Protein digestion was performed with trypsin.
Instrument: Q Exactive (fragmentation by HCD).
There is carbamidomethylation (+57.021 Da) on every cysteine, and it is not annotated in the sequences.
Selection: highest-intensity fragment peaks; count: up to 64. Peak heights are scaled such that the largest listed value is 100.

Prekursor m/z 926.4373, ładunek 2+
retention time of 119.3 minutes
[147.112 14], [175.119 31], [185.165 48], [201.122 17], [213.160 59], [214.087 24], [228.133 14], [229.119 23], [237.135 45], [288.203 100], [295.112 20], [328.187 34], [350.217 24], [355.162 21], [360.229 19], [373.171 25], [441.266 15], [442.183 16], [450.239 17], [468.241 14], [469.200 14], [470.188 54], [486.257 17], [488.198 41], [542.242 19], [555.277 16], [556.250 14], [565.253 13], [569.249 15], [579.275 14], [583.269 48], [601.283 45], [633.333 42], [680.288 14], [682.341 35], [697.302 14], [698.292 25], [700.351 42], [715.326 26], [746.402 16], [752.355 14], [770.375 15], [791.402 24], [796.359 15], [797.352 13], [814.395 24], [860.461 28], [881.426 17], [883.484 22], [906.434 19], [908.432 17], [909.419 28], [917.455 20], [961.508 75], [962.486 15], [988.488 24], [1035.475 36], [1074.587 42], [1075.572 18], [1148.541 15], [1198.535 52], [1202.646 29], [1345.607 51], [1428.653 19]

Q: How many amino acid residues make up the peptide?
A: It has 14 residues.

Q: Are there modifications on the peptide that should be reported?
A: Yes, the following: oxidation on M4.

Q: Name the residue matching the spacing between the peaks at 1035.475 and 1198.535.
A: A difference of 163.060 is observed; it matches tyrosine (Y), residue mass 163.063.

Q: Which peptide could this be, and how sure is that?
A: VLFM[Oxidation]FYEDMKEDIR, confident, 99%

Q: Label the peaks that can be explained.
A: y2 (288.203), b2 (213.160), y9 (1198.535), y10 (1345.607), a2 (185.165), y8 (1035.475), y1 (175.119), internal KED (373.171), y6 (791.402), internal KED-H2O (355.162), y11-CH4SO (1428.653), y7 (906.434), b3 (360.229), internal KEDI (486.257)

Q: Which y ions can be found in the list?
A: y1, y2, y6, y7, y8, y9 and y10.

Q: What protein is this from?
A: Sulfotransferase 1E1 (Sult1e1, P52844), residues 188 to 201; it is shared, with other genes numbering 1.

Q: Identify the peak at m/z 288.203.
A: mz=288.203; ion=y2; description=the last 2 residues (IR), charge 1+